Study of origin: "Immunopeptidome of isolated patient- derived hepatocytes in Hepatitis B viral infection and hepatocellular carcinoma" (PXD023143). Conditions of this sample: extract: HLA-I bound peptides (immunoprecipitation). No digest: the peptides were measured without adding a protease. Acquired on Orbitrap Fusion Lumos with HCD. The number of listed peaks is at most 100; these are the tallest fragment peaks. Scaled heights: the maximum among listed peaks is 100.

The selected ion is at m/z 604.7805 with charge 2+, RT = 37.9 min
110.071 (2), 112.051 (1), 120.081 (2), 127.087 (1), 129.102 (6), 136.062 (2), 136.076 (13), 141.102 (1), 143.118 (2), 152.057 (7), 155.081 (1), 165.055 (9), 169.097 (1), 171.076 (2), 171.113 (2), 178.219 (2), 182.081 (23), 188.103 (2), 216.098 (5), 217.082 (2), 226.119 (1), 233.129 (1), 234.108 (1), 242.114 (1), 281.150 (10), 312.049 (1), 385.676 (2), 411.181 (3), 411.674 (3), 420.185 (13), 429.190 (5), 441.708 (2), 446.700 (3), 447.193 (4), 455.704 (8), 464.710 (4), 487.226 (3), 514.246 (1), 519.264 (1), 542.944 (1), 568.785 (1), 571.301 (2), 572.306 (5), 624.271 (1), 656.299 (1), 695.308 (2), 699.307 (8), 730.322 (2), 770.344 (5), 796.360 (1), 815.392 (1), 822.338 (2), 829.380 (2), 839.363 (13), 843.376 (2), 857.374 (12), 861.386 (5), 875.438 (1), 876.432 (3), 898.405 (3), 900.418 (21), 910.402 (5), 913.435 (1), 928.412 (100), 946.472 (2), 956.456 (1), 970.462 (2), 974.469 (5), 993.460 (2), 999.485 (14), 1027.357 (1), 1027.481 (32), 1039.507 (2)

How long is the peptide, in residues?
11 residues long.

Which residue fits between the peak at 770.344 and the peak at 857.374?
Gap: 87.030 | Match: serine (S) | Residue mass: 87.032

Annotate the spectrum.
y1: 182.081
y2: 281.150
y9: 993.460
b2: 216.098
b4: 487.226
b6: 699.307
b7: 770.344
b7(2+): 385.676
b8: 857.374
b8(2+): 429.190
b9: 928.412
b9(2+): 464.710
b10: 1027.481
b10(2+): 514.246
b8-H2O: 839.363
b8-H2O(2+): 420.185
b9-H2O: 910.402
b9-H2O(2+): 455.704
a2: 188.103
a8: 829.380
a9: 900.418
a10: 999.485
int(AV-CO): 143.118
int(AV): 171.113
int(TD): 217.082
imm. Y: 136.076

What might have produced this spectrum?
NTDRPDASAVY
Conf.: confident
Close rivals: none